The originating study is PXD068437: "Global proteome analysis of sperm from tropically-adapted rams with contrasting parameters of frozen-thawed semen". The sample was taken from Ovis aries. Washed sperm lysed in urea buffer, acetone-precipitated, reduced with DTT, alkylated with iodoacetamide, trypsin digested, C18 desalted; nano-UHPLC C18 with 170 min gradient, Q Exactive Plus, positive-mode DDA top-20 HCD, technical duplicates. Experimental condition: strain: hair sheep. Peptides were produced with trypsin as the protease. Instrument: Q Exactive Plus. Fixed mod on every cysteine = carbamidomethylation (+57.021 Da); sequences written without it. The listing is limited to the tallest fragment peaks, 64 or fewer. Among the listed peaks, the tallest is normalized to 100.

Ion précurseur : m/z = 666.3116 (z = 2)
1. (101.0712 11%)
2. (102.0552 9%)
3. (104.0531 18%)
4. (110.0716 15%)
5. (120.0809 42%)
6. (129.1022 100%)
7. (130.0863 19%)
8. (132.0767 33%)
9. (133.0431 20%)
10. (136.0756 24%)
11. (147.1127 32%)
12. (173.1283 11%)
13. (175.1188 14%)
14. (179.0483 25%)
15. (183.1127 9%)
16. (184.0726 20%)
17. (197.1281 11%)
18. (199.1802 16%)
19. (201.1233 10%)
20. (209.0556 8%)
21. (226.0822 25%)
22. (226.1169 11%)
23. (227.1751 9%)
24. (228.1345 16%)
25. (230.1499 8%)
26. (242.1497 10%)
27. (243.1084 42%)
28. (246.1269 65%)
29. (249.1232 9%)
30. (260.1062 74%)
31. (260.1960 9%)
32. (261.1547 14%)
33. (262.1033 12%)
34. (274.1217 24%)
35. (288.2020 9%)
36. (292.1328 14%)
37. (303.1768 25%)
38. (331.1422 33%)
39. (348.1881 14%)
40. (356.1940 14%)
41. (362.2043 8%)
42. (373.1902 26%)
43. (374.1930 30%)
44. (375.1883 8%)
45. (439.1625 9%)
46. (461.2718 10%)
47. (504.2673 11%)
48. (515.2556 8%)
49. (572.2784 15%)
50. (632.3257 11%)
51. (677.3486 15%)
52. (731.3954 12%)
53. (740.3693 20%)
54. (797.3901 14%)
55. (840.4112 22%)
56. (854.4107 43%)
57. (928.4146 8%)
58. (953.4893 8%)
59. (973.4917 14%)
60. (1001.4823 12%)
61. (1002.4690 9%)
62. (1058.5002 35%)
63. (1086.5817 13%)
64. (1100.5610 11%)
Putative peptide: CLGFGGPAGPDAGR [99%]
Modifications: only the fixed ones | Precursor neutral mass: 1330.609 Da
Peak annotations:
  246.1269 a2
  854.4107 y10
  120.0809 immonium F
  1058.5002 y12
  331.1422 b3
  303.1768 y3
  274.1217 b2
  133.0431 a1
  740.3693 y8
  572.2784 y6
  797.3901 y9
  175.1188 y1
  1001.4823 y11
  226.1169 internal GPA
  515.2556 y5
Further peaks fit a co-eluting peptide: KTFLYSELSNK (2+, m/z 665.36): y1 147.1127, b2 230.1499, y2 261.1547, y3 348.1881, y4 461.2718, y6 677.3486, y7 840.4112, y8 953.4893, y9 1100.5610